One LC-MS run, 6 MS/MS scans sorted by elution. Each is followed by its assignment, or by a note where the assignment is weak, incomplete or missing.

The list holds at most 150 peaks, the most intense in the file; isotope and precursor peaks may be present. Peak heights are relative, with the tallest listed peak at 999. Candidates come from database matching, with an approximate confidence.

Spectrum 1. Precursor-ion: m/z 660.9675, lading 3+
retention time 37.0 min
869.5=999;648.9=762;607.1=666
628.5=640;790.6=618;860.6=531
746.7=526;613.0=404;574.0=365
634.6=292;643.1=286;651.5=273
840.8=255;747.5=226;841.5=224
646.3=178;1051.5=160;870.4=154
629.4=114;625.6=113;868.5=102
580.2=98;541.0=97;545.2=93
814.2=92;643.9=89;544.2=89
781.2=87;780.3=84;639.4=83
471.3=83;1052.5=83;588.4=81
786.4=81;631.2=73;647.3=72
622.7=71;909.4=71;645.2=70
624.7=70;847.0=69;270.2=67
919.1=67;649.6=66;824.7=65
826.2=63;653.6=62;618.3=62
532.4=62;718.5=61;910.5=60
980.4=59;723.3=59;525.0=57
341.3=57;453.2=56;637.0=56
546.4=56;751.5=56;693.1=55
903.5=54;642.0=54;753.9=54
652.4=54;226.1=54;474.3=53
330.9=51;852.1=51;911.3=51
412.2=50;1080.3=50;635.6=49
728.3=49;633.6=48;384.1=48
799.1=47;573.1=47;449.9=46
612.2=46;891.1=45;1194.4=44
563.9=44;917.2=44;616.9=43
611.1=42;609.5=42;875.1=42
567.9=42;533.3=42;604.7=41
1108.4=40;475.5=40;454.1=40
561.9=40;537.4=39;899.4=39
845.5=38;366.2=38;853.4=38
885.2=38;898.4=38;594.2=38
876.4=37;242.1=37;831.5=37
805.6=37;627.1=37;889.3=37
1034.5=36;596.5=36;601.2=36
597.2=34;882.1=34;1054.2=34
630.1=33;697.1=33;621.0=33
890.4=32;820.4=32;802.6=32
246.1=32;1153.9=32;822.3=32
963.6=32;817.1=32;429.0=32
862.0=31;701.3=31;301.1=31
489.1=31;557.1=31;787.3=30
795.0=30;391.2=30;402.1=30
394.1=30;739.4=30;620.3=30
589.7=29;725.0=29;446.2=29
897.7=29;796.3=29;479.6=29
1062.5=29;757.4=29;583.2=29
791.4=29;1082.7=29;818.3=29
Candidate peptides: {"GSVGTSGEAC(+57.02)QC(+57.02)KN(+0.98)NVVGR": "45%", "GSVGTSGEAC(+57.02)QC(+57.02)KNN(+0.98)VVGR": "45%"}
Localization is not certain.
Explained peaks (first sequence): 544.2 (y(5)), 746.7 (y(13)++), 790.6 (y(14)++), 840.8 (y(15)++), 869.5 (y(16)++), 580.2 (y(16)+++), 613.0 (y(17)+++), 301.1 (b(4)), 402.1 (b(5)), 489.1 (b(6)), 1034.5 (b(11)), 1194.4 (b(12)), 860.6 (y(16)-H2O++), 471.3 (b(6)-H2O)

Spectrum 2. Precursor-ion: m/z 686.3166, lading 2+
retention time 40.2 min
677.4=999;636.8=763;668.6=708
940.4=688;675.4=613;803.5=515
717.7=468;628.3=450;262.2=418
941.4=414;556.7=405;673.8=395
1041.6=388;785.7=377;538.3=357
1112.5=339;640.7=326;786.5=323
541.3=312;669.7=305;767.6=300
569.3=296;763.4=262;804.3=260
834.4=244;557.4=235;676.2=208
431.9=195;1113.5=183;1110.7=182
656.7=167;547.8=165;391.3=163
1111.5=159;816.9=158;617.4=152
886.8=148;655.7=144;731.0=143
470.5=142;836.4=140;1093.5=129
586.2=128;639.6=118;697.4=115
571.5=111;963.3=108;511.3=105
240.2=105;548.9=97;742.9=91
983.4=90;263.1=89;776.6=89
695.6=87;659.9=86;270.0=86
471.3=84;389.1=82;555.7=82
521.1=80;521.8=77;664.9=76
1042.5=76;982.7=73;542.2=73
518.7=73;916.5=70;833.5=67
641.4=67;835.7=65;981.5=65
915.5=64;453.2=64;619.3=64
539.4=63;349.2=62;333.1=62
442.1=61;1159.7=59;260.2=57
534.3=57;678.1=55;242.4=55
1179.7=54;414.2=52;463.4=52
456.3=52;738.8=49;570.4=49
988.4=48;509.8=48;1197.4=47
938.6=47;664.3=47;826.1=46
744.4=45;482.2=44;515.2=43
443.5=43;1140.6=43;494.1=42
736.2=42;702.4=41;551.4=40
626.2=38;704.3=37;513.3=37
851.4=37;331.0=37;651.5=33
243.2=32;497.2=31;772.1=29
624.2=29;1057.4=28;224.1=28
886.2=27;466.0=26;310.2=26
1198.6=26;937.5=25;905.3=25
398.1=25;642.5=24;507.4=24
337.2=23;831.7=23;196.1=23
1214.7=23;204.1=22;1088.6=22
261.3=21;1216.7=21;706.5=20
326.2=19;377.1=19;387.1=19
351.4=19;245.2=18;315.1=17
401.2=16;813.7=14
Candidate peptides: {"VC(+57.02)ATHQHFESR": "99%"}
Explained peaks: 262.2 (y(2)), 391.3 (y(3)), 538.3 (y(4)), 675.4 (y(5)), 803.5 (y(6)), 940.4 (y(7)), 1041.6 (y(8)), 1112.5 (y(9)), 556.7 (y(9)++), 636.8 (y(10)++), 260.2 (b(2)), 569.3 (b(5)), 697.4 (b(6)), 834.4 (b(7)), 981.5 (b(8)), 1110.7 (b(9)), 245.2 (y(2)-NH3), 414.2 (b(4)-H2O), 1093.5 (b(9)-NH3), 677.4 (prec-H2O++), 539.4 (y(4) isotope), 570.4 (b(5) isotope), 676.2 (y(5) isotope), 804.3 (y(6) isotope), 941.4 (y(7) isotope), 1042.5 (y(8) isotope), 1111.5 (b(9) isotope), 1113.5 (y(9) isotope)

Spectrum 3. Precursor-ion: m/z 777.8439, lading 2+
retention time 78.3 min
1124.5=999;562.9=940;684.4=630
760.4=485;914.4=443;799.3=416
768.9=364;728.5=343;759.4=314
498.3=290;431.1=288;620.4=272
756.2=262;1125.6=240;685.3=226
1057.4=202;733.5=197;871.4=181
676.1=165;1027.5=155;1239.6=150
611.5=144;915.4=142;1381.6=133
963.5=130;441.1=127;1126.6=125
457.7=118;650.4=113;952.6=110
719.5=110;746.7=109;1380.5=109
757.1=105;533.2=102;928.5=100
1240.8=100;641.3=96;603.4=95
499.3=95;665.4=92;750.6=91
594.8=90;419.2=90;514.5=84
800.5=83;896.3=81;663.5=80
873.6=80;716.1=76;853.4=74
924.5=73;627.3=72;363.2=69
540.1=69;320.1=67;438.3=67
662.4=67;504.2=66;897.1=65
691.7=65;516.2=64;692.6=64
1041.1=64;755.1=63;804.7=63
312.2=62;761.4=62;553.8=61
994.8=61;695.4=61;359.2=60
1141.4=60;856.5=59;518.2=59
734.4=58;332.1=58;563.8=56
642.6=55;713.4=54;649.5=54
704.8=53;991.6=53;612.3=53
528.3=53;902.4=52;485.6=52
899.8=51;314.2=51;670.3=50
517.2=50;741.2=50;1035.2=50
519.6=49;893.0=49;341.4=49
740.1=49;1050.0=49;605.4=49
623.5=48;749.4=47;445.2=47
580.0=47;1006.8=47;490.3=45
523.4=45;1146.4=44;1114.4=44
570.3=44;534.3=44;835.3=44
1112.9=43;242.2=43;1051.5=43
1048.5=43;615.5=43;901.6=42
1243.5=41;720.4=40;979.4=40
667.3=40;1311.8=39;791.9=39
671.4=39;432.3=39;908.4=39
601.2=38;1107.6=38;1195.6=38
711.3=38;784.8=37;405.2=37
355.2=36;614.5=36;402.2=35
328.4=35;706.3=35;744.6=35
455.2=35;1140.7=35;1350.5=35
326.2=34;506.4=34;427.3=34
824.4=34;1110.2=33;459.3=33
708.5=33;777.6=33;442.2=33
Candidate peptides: {"VSEDPIDDGEWHR": "99%"}
Explained peaks: 312.2 (y(2)), 498.3 (y(3)), 627.3 (y(4)), 684.4 (y(5)), 799.3 (y(6)), 914.4 (y(7)), 457.7 (y(7)++), 1027.5 (y(8)), 514.5 (y(8)++), 1124.5 (y(9)), 562.9 (y(9)++), 1239.6 (y(10)), 620.4 (y(10)++), 728.5 (y(12)++), 431.1 (b(4)), 528.3 (b(5)), 641.3 (b(6)), 871.4 (b(8)), 1057.4 (b(10)), 1243.5 (b(11)), 1380.5 (b(12)), 667.3 (y(5)-NH3), 1350.5 (y(11)-H2O), 853.4 (b(8)-H2O), 768.9 (prec-H2O++), 499.3 (y(3) isotope), 685.3 (y(5) isotope), 800.5 (y(6) isotope), 915.4 (y(7) isotope), 1125.6 (y(9) isotope), 1240.8 (y(10) isotope)

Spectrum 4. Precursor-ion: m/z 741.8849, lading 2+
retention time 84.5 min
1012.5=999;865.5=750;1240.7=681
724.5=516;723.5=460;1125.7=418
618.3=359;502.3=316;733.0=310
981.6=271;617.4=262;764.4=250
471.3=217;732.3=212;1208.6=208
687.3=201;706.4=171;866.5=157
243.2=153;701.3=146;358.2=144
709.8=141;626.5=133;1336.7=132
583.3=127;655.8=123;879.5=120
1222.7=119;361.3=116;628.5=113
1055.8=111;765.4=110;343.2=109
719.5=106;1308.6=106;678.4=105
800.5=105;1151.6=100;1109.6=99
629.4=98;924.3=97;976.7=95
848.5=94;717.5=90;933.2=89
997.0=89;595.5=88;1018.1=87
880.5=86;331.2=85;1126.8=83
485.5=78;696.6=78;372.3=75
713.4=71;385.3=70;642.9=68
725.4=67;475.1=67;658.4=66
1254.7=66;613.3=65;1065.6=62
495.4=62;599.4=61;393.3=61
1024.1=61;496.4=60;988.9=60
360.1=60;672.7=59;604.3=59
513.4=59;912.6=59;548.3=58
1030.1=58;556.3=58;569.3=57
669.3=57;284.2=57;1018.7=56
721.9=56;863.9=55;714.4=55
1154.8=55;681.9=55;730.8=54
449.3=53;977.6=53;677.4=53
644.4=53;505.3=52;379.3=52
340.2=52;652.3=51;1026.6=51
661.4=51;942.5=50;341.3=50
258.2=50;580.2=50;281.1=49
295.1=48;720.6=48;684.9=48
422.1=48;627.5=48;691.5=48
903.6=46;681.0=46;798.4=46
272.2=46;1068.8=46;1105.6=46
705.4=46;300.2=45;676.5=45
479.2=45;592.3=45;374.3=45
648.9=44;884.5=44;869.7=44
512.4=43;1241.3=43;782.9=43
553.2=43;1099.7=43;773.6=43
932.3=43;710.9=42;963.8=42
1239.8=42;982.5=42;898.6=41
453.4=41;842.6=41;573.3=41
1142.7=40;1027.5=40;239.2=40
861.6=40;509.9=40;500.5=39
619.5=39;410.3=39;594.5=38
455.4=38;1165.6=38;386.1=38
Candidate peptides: {"GK(+57.02)DIFTFDGAVQK": "55%", "(+57.02)-GKDIFTFDGAVQK": "20%"}
Localization is not certain.
Explained peaks (first sequence): 374.3 (y(3)), 502.3 (y(5)), 617.4 (y(6)), 764.4 (y(7)), 865.5 (y(8)), 1012.5 (y(9)), 1125.7 (y(10)), 1240.7 (y(11)), 243.2 (b(2)), 358.2 (b(3)), 471.3 (b(4)), 618.3 (b(5)), 719.5 (b(6)), 866.5 (b(7)), 981.6 (b(8)), 1109.6 (b(10)), 1208.6 (b(11)), 1336.7 (b(12)), 258.2 (y(2)-NH3), 599.4 (y(6)-H2O), 1222.7 (y(11)-H2O), 340.2 (b(3)-H2O), 453.4 (b(4)-H2O), 848.5 (b(7)-H2O), 733.0 (prec-H2O++), 619.5 (b(5) isotope), 720.6 (b(6) isotope), 765.4 (y(7) isotope), 982.5 (b(8) isotope), 1126.8 (y(10) isotope)

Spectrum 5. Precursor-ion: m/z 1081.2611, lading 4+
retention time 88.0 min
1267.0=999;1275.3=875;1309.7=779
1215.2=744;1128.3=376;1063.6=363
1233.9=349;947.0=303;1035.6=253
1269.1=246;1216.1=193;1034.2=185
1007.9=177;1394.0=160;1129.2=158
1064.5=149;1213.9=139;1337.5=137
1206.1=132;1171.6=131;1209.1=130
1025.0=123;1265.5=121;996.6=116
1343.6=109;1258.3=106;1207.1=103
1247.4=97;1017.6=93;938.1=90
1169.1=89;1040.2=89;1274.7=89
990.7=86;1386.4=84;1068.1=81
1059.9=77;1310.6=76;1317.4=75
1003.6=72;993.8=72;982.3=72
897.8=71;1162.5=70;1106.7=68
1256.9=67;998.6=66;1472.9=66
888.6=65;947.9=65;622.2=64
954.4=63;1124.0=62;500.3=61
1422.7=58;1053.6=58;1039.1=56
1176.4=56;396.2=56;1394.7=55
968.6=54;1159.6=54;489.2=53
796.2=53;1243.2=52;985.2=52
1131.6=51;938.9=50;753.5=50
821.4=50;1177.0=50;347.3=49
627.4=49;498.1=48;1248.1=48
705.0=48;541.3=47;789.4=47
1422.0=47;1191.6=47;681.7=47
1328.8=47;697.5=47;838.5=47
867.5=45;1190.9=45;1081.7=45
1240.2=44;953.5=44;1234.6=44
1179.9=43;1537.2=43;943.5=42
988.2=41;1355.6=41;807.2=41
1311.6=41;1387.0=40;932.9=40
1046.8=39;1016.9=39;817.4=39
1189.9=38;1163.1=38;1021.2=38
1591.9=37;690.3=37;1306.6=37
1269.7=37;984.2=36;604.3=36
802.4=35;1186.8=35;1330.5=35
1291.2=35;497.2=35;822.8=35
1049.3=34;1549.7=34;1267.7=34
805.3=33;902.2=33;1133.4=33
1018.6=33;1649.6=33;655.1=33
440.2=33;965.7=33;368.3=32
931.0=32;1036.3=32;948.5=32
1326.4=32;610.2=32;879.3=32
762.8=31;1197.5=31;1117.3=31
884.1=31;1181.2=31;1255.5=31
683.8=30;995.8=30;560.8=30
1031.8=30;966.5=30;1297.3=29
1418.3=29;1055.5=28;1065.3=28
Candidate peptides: {"EEIEEEANGDVFDIEIGVSDPEKVGDGMNAYMAYRVTTK picked at isotope +1": "25%", "EEIEEEAN(+0.98)GDVFDIEIGVSDPEKVGDGMNAYMAYRVTTK": "5%"}
A deamidated peptide is hard to tell from a heavier isotope of the unmodified one.
Explained peaks (first sequence): 838.5 (y(7)), 1017.6 (y(18)++), 1274.7 (y(35)+++), 1215.2 (b(11)), 1209.1 (b(22)++), 1216.1 (b(11) isotope)

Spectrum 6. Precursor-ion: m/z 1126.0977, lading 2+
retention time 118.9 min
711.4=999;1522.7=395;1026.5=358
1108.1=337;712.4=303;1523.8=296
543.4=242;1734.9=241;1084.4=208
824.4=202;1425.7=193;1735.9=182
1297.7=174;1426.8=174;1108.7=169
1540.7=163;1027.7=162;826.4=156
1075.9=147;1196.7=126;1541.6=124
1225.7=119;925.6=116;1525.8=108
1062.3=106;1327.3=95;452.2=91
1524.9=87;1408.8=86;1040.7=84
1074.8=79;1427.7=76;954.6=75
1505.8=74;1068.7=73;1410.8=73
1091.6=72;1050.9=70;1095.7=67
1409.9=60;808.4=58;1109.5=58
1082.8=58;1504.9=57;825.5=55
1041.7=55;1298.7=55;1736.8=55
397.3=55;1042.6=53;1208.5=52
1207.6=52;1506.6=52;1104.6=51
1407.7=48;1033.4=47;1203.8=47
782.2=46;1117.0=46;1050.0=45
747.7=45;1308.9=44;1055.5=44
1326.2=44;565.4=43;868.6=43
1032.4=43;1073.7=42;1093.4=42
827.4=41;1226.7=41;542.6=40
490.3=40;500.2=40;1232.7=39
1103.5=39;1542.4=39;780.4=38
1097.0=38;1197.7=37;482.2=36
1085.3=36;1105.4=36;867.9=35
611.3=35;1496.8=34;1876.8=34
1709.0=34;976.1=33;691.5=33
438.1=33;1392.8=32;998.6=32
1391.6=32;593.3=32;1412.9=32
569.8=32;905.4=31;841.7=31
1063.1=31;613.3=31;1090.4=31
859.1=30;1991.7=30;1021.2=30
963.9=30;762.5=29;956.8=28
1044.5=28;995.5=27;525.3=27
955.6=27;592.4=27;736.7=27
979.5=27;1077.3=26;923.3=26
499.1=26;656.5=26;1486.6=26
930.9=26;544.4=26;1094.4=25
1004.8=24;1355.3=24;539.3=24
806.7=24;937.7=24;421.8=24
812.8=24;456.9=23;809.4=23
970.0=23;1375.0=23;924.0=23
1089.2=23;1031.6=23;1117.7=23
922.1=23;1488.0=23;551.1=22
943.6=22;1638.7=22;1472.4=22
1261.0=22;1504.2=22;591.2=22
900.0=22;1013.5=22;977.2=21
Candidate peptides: {"N(+0.98)GESQPLVQTAVTTIPAPADLK": "90%", "NGESQ(+0.98)PLVQTAVTTIPAPADLK": "5%"}
Localization is not certain.
Explained peaks (first sequence): 543.4 (y(5)), 711.4 (y(7)), 824.4 (y(8)), 925.6 (y(9)), 1026.5 (y(10)), 1196.7 (y(12)), 1297.7 (y(13)), 1425.7 (y(14)), 1524.9 (y(15)), 1734.9 (y(17)), 826.4 (b(8)), 1055.5 (b(10)), 1225.7 (b(12)), 1540.7 (b(15)), 525.3 (y(5)-H2O), 1408.8 (y(14)-NH3), 499.1 (b(5)-H2O), 500.2 (b(5)-NH3), 808.4 (b(8)-H2O), 1207.6 (b(12)-H2O), 1208.5 (b(12)-NH3), 1522.7 (b(15)-H2O), 544.4 (y(5) isotope), 712.4 (y(7) isotope), 825.5 (y(8) isotope), 827.4 (b(8) isotope), 1027.7 (y(10) isotope), 1197.7 (y(12) isotope), 1226.7 (b(12) isotope), 1298.7 (y(13) isotope), 1409.9 (y(14)-NH3 isotope), 1426.8 (y(14) isotope), 1541.6 (b(15) isotope), 1735.9 (y(17) isotope)

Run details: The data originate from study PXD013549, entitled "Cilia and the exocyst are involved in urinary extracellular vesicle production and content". Species of origin: Canis lupus familiaris. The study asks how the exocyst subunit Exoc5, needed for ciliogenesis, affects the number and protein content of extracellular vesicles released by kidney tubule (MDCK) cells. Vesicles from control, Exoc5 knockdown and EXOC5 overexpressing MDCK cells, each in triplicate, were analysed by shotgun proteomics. EVs from conditioned medium isolated by differential ultracentrifugation (143,000 x g); reduced, alkylated, trypsin-digested with deoxycholate, Strata-X cleanup; nano-LC C18 5–50% acetonitrile gradient on Orbitrap Elite. Experimental condition: strain: MDCK; material: extracellular vesicles from conditioned medium; medium: MEM with 5% exosome-depleted FBS; extract: ultracentrifugation pellet, tryptic digest. Digestion protease: trypsin. Instrument | LTQ Orbitrap Elite. Fragments were measured at unit resolution, so match them within 0.5 m/z.